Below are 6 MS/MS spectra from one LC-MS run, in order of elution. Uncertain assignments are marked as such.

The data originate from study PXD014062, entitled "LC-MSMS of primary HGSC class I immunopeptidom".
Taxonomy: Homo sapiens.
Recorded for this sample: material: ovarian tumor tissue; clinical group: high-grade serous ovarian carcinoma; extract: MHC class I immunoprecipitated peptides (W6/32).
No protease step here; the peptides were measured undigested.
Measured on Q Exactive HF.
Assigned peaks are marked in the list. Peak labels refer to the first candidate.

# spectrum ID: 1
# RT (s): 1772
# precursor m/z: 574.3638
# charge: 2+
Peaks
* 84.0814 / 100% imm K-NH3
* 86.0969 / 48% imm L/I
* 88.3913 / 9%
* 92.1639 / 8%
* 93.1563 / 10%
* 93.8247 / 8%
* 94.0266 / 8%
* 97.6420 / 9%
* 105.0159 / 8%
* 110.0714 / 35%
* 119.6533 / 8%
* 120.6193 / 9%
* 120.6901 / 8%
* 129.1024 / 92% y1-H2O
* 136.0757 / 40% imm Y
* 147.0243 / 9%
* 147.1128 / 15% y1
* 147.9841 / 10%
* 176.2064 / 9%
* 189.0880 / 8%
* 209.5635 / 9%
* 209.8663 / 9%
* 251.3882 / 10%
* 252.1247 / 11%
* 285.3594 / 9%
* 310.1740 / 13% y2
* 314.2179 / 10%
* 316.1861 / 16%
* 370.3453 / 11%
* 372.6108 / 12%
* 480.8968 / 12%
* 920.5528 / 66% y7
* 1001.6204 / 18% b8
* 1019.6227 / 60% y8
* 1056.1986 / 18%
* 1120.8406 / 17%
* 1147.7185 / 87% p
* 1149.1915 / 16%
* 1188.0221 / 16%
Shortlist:
1. KVIDRILYK	85%

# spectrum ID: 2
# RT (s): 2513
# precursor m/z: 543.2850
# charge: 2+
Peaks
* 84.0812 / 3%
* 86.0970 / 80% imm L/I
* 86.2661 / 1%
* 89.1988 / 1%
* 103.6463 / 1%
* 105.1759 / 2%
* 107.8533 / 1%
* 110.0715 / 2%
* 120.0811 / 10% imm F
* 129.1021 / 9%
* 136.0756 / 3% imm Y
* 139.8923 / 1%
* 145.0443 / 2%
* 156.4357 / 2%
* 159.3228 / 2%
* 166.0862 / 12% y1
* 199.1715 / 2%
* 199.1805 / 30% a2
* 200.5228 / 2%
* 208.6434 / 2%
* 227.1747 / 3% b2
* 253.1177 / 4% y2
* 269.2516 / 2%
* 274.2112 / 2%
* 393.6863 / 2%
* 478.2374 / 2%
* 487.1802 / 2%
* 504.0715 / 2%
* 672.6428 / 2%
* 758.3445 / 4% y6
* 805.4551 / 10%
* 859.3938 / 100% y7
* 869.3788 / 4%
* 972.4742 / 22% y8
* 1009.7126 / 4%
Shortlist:
1. ILTERGYSF	90%

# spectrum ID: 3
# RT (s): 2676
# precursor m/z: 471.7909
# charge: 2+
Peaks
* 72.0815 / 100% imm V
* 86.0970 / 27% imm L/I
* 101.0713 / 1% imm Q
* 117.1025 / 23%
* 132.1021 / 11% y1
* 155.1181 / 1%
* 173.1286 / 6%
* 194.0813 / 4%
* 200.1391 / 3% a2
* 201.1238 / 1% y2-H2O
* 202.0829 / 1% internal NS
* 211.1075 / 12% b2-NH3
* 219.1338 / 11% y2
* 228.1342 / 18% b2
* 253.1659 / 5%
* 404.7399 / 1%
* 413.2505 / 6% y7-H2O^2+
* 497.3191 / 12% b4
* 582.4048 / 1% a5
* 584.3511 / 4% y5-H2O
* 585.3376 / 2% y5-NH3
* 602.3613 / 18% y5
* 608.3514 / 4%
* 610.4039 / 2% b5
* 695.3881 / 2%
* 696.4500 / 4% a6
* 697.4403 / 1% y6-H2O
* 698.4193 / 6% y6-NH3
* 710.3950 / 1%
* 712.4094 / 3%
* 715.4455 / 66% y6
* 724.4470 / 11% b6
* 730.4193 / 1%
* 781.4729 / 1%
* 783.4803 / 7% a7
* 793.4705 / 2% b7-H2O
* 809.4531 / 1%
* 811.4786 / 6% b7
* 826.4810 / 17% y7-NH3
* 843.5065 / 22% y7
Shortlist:
1. VQLRLNSI	98%

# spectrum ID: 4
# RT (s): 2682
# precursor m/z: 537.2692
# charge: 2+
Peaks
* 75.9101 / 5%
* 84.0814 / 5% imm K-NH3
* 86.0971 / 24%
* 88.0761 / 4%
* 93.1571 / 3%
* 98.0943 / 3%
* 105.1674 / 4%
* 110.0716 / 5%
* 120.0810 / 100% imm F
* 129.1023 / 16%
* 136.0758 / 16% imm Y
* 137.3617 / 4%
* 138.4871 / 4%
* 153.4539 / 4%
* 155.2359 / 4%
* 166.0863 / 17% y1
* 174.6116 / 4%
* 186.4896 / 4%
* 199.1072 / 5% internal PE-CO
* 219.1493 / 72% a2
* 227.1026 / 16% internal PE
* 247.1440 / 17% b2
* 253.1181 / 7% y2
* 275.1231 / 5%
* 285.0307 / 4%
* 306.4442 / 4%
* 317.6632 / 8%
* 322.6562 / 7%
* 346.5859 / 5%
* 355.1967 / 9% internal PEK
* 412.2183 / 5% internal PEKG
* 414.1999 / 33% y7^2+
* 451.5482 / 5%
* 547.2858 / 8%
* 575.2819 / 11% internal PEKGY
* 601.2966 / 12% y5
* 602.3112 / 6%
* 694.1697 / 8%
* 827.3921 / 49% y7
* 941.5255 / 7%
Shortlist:
1. VFPEKGYSF	75%

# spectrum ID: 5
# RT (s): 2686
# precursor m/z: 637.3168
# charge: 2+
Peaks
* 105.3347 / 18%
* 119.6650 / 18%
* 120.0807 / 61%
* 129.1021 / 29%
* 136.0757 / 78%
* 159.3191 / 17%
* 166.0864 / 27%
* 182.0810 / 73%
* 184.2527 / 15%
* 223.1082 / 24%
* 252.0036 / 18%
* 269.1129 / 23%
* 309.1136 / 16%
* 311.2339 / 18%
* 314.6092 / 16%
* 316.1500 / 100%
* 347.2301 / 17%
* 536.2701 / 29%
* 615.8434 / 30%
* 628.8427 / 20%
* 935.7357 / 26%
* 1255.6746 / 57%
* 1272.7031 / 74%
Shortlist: no confident match

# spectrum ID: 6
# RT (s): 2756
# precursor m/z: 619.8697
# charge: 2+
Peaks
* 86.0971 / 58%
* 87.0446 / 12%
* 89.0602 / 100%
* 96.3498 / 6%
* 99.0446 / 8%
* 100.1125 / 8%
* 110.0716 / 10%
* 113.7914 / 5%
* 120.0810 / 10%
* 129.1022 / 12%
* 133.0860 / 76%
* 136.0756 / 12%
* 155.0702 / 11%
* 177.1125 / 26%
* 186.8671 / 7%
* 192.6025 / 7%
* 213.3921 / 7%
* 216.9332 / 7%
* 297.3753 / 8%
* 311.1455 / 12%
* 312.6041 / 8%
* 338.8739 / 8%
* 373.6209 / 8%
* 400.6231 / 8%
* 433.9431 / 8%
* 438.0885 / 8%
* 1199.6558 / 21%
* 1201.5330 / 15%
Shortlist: unknown